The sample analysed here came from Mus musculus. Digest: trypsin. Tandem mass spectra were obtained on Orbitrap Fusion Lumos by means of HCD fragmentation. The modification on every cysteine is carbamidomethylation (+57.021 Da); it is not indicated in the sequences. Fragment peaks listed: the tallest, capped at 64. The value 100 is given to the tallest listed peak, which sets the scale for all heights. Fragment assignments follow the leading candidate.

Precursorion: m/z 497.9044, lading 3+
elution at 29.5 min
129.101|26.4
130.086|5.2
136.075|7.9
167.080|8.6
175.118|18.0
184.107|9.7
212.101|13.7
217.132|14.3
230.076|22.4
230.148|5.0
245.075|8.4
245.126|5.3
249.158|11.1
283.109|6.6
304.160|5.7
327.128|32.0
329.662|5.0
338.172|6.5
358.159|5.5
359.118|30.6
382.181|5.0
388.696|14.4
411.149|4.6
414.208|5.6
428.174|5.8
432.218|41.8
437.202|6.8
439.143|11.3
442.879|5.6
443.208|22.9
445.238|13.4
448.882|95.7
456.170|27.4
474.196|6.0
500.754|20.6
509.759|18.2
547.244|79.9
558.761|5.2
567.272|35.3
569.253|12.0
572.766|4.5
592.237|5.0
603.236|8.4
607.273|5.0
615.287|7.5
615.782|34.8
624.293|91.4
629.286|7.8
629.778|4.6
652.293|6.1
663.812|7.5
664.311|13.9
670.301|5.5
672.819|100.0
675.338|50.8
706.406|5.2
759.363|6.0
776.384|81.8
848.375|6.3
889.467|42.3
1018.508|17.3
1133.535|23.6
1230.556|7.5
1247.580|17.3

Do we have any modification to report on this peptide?
Yes, modified as follows: deamidation on Q5.

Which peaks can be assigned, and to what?
y1 (175.118) | y2 (304.160) | y3 (432.218) | y4 (547.244) | y5 (675.338) | y5^2 (338.172) | y6 (776.384) | y6^2 (388.696) | y7 (889.467) | y7^2 (445.238) | y8 (1018.508) | y8^2 (509.759) | y9 (1133.535) | y9^2 (567.272) | y10 (1247.580) | y10^2 (624.293) | y11^2 (672.819) | y11^3 (448.882) | b2 (245.126) | b4 (474.196) | b5 (603.236) | y3-H2O (414.208) | y5-NH3^2 (329.662) | y6-NH3 (759.363) | y8-H2O^2 (500.754) | y9-NH3^2 (558.761) | y10-NH3 (1230.556) | y10-H2O^2 (615.287) | y10-NH3^2 (615.782) | y11-H2O^2 (663.812) | y11-NH3^2 (664.311) | a2 (217.132) | int(PN-CO) (184.107) | int(PN) (212.101) | int(ND) (230.076) | int(TK) (230.148) | int(DQ[Deamidated]) (245.075) | int(PND) (327.128) | int(DQ[Deamidated]L) (358.159) | int(NDQ[Deamidated]) (359.118) | int(PNDQ[Deamidated]) (456.170) | int(PNDQ[Deamidated]L) (569.253) | int(PNDQ[Deamidated]LT) (670.301)

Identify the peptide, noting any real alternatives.
FPNDQ[Deamidated]LTKDQER
Confidence in the match: high, 99%